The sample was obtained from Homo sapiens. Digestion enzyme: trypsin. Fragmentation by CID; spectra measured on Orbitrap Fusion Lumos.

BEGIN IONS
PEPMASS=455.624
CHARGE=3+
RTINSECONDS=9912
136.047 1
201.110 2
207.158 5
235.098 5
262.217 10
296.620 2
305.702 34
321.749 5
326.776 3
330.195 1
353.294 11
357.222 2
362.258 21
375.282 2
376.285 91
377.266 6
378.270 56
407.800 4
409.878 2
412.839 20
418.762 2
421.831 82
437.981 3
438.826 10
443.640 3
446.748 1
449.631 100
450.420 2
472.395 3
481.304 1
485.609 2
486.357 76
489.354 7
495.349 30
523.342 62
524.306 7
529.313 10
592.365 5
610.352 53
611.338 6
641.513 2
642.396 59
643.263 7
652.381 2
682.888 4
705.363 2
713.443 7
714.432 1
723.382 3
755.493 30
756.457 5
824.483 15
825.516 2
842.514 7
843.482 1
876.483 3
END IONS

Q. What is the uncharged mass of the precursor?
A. Neutral mass: 1363.850 Da; formula: (m/z − 1.00728) × 3.

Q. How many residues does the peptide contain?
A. Residues: 8.

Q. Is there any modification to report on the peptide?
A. Yes. Modification entry: a TMT 6/10/11-plex tag on the N-terminus and a TMT 6/10/11-plex tag on K8.

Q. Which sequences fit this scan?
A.
  (tmt)-DALLLSFK(tmt), 0.98

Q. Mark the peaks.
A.
* 449.631 = p-H2O+++
* 376.285 = y1+
* 523.342 = y2+
* 642.396 = b4+
* 610.352 = y3+
* 305.702 = y3++
* 755.493 = b5+
* 824.483 = b6-H2O+
* 529.313 = b3+
* 842.514 = b6+
* 592.365 = y3-H2O+
* 418.762 = y5++

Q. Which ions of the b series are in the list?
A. b3, b4, b5 and b6.